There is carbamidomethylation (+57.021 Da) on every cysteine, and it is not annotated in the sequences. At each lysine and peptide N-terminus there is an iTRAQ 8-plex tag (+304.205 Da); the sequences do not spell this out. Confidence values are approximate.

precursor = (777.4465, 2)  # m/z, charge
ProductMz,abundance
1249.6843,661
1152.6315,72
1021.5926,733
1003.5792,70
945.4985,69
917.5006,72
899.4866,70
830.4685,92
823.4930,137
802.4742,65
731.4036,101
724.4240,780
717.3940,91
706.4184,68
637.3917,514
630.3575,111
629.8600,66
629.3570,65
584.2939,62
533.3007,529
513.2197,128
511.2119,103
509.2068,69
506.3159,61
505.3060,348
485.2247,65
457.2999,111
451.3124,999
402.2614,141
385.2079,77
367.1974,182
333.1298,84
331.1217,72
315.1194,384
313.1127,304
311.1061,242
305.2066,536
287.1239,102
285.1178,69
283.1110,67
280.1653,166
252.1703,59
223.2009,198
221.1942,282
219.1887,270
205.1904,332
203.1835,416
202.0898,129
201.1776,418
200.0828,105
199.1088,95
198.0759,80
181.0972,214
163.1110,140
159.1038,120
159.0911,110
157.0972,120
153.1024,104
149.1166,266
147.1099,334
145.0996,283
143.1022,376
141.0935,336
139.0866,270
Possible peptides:
1) PMPTVSWK - 0.99
Mods: only the fixed ones
Monoisotopic mass: 1552.8897 Da
Precursor error: -7.2 ppm
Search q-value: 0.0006
Observed mass: 1552.878 Da
Order taken from the database: none
Assignments: 451.3124 y1 +K | 637.3917 y2 +W | 724.4240 y3 +S | 823.4930 y4 +V | 1021.5926 y6 +PT | 1152.6315 y7 +M | 402.2614 b1 +P | 533.3007 b2 +M | 630.3575 b3 +P | 731.4036 b4 +T | 830.4685 b5 +V | 917.5006 b6 +S | 706.4184 y3-H2O | 1003.5792 y6-H2O | 899.4866 b6-H2O | 505.3060 a2 | 802.4742 a5 | 385.2079 internal PTVS | 159.0911 Imm-W

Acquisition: Sample: Sus scrofa domesticus. Experimental condition: run type: fraction series; strain: Duroc x Landrace x Large White crossbred; material: longissimus dorsi skeletal muscle; multiplexed diets: control (1.31% lysine), lysine deficiency (0.83% lysine), lysine rescue, pooled reference; fraction: 8. Protease used: trypsin. Measured on Orbitrap Fusion (HCD).